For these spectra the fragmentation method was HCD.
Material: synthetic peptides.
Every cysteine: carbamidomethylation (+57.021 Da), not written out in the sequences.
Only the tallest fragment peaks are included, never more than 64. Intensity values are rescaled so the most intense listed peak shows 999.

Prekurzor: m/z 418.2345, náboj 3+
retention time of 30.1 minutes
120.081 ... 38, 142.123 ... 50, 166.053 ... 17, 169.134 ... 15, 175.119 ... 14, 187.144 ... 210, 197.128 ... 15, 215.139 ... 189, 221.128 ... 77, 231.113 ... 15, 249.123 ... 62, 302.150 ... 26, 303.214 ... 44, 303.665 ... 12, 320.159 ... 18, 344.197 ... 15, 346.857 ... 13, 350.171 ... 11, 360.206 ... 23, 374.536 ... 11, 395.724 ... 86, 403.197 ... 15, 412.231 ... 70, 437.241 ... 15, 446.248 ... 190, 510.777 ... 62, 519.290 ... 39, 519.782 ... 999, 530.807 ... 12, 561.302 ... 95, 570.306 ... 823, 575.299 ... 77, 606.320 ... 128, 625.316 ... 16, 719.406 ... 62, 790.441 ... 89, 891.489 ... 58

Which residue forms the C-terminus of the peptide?
Arginine [R].

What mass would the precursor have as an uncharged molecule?
A neutral mass of 1251.682 Da follows from (m/z − 1.00728) × 3.

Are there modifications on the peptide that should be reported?
No, none to report.

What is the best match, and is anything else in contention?
ITFTALSSEKR [0.99]

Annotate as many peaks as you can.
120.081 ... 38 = Imm-F, 142.123 ... 50 = unknown, 166.053 ... 17 = unknown, 169.134 ... 15 = unknown, 175.119 ... 14 = y1, 187.144 ... 210 = a2, 197.128 ... 15 = b2-H2O, 215.139 ... 189 = b2, 221.128 ... 77 = int TF-CO, 231.113 ... 15 = int TF-H2O, 249.123 ... 62 = int TF, 302.150 ... 26 = int FTA-H2O, 303.214 ... 44 = y2, 303.665 ... 12 = y5++, 320.159 ... 18 = int FTA, 344.197 ... 15 = b3-H2O, 346.857 ... 13 = y9+++, 350.171 ... 11 = int TFT, 360.206 ... 23 = y6++, 374.536 ... 11 = unknown, 395.724 ... 86 = y7++, 403.197 ... 15 = unknown, 412.231 ... 70 = precursor-H2O+++, 437.241 ... 15 = y8-H2O++, 446.248 ... 190 = y8++, 510.777 ... 62 = y9-H2O++, 519.290 ... 39 = y4, 519.782 ... 999 = y9++, 530.807 ... 12 = unknown, 561.302 ... 95 = y10-H2O++, 570.306 ... 823 = y10++, 575.299 ... 77 = unknown, 606.320 ... 128 = y5, 625.316 ... 16 = unknown, 719.406 ... 62 = y6, 790.441 ... 89 = y7, 891.489 ... 58 = y8